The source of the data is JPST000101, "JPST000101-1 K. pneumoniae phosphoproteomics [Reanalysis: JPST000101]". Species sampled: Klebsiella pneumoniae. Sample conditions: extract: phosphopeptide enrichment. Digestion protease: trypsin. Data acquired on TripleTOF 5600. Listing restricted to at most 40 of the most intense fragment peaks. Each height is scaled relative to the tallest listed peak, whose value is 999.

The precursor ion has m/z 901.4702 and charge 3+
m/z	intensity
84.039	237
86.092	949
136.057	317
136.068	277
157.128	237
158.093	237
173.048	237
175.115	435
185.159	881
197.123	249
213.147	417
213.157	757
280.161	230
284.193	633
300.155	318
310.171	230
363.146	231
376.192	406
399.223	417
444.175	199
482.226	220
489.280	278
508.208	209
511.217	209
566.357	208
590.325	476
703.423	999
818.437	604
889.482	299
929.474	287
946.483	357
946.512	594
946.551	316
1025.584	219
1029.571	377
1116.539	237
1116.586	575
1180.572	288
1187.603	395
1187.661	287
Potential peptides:
  VIAIDVNDGQLELAASM[Oxidation]GADLTINSR - strong
Elemental formula: C113H192N32O42S; Monoisotopic mass: 2701.3593 Da; Precursor error: +10.9 ppm; Matched intensity: 45%; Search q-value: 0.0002; Order not fixed by the main ion series: V1-I2, I4-A15, S16-M17, N24-R26
Annotated peaks: 376.192 is y3; 489.280 is y4; 590.325 is y5; 703.423 is y6; 818.437 is y7; 889.482 is y8; 946.483 is y9; 1180.572 is y11; 213.157 is b2; 284.193 is b3; 158.093 is y1-NH3; 929.474 is y9-NH3; 1187.603 is y12-CH4SO; 300.155 is AID internal; 399.223 is AIDV internal; 444.175 is DVND internal